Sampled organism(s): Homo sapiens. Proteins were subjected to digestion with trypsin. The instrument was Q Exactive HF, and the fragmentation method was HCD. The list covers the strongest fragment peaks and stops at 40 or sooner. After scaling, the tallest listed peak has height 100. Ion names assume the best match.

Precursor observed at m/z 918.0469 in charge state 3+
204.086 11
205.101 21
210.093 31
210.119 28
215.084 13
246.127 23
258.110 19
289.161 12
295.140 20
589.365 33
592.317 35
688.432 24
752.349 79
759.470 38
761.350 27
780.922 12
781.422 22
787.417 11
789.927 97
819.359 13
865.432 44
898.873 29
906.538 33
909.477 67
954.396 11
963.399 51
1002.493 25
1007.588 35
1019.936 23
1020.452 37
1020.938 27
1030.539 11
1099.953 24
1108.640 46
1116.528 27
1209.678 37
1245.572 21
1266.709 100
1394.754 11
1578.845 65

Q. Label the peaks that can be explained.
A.
289.161,y2 +NR
592.317,y5 +GFV
752.349,y6 +C[Carbamidomethyl]
865.432,y7 +L
1002.493,y8 +H
1116.528,y9 +N
1245.572,y10 +E
761.350,y12^2 +FE
898.873,y14^2 +C[Carbamidomethyl]D
963.399,y15^2 +E
1019.936,y16^2 +I
1099.953,y17^2 +C[Carbamidomethyl]
954.396,y15-H2O^2
215.084,b2-H2O
205.101,a2

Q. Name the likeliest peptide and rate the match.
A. MTTGYC[Carbamidomethyl]IEC[Carbamidomethyl]DFEENHLC[Carbamidomethyl]GFVNR
Confidence: confident, 99%
Other candidates: none in contention
Likely also present: QEPSQGTTTFAVTSILR (2+, m/z 918.48): b2 258.110, y5 589.365, y6 688.432, y7 759.470, y8 906.538, y9 1007.588, y11 1209.678, y12 1266.709, y13 1394.754, y15 1578.845